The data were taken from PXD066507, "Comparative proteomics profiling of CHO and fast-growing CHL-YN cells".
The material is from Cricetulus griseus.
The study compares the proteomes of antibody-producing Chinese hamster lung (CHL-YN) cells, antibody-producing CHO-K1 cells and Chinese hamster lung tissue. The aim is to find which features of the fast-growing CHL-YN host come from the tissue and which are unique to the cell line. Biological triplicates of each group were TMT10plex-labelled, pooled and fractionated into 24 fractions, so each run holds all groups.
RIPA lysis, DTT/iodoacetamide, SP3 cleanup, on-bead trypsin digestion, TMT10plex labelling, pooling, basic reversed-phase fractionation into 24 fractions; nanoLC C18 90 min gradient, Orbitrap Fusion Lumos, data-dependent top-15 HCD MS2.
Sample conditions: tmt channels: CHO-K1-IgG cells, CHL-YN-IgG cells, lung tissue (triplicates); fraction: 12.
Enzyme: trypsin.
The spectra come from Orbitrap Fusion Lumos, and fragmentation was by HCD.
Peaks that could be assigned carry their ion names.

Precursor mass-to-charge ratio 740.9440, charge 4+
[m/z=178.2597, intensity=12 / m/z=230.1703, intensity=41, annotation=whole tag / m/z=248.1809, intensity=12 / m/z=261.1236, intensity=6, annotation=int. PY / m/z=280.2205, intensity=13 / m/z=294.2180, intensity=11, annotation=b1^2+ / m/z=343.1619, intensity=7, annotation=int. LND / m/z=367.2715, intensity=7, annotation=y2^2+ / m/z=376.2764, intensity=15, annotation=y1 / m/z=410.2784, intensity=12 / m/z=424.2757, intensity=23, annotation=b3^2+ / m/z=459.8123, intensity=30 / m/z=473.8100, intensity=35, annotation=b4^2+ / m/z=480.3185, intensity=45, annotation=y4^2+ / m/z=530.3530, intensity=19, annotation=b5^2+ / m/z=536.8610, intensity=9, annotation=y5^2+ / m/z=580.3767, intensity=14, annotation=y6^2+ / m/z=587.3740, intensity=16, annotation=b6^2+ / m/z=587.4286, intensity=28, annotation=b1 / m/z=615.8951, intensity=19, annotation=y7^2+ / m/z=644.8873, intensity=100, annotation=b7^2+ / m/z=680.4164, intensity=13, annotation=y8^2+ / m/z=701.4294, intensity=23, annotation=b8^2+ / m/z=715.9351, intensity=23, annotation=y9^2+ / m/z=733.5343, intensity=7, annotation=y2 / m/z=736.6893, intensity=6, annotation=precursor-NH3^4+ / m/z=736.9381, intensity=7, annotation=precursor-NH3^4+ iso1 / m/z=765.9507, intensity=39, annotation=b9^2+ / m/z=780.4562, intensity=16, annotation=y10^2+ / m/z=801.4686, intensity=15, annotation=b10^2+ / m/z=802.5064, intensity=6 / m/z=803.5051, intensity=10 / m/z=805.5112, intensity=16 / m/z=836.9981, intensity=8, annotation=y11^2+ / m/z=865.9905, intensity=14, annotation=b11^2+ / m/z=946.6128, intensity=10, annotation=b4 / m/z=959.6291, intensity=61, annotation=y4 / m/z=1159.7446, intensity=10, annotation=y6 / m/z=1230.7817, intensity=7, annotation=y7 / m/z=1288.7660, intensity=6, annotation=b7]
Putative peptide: [TMT6plex]-K[TMT6plex]PYVLNDLEAEASLPEK[TMT6plex]K[TMT6plex]
Chance of being right: 99%
Modifications: a TMT 6/10/11-plex tag on the N-terminus, a TMT 6/10/11-plex tag on K1, a TMT 6/10/11-plex tag on K17 and a TMT 6/10/11-plex tag on K18; Monoisotopic mass: 2959.7405 Da; Matched intensity: 86%; Backbone bonds with an ion: 15 of 17; Precursor neutral mass: 2959.747 Da